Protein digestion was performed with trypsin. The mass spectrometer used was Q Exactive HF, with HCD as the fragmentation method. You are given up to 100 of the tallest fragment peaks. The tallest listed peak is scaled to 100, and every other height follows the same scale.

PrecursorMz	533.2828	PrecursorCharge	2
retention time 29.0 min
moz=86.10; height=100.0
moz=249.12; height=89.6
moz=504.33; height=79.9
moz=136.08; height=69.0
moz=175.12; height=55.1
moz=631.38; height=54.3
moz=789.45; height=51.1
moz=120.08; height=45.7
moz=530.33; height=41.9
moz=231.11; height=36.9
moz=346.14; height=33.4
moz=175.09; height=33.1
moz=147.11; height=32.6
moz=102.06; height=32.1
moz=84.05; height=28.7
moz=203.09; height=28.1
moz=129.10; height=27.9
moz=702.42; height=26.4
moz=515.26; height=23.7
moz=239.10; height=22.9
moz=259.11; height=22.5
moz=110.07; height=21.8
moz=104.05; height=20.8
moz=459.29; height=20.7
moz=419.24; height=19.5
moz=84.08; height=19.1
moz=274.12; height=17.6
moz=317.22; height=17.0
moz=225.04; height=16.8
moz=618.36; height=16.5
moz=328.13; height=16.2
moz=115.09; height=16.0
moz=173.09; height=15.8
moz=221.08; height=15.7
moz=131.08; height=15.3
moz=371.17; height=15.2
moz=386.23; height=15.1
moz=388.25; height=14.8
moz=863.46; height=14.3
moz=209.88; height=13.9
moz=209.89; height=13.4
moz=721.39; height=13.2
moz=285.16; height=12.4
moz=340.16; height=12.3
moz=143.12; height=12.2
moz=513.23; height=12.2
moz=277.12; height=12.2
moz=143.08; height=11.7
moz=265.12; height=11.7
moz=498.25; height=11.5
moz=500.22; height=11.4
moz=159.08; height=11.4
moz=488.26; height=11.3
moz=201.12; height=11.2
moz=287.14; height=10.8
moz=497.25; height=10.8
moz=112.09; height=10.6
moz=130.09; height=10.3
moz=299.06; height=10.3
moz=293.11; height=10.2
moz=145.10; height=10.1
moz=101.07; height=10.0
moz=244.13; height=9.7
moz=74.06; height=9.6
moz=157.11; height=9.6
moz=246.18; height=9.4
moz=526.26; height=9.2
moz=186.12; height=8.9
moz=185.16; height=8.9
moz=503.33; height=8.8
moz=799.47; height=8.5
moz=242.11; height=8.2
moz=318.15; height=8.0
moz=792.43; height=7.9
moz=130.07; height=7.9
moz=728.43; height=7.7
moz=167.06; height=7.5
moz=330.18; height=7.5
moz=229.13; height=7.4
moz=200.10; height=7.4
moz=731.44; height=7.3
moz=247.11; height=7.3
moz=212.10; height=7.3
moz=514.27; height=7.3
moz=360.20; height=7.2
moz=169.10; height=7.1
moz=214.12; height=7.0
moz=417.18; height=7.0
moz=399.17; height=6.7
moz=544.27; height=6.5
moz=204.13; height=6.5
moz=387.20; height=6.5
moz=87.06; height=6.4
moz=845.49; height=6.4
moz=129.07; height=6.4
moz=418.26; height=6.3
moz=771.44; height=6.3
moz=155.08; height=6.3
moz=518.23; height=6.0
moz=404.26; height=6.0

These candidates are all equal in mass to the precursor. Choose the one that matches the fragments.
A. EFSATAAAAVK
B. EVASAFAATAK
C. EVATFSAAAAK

It is A, EFSATAAAAVK. Looking at matched b and y ions, we get 10 for A, 1 for B and 1 for C.

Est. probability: 0.99
Assigned peaks: 147.11 [y1]; 246.18 [y2]; 317.22 [y3]; 388.25 [y4]; 459.29 [y5]; 530.33 [y6]; 631.38 [y7]; 702.42 [y8]; 789.45 [y9]; 277.12 [b2]; 129.10 [y1-H2O]; 130.09 [y1-NH3]; 771.44 [y9-H2O]; 386.23 [y9-H2O 2+]; 259.11 [b2-H2O]; 346.14 [b3-H2O]; 417.18 [b4-H2O]; 518.23 [b5-H2O]; 102.06 [a1]; 249.12 [a2]; 214.12 [AAA internal]; 244.13 [ATA internal]; 285.16 [AAAA internal]; 74.06 [immonium T]; 84.05 [immonium E-H2O]; 84.08 [immonium K-NH3]; 120.08 [immonium F]
Probable second peptide in the scan: EDGKTPAEYEYNIDVTRK (4+, m/z 532.76): 404.26 [y3]; 503.33 [y4]; 618.36 [y5]; 731.44 [y6]; 845.49 [y7]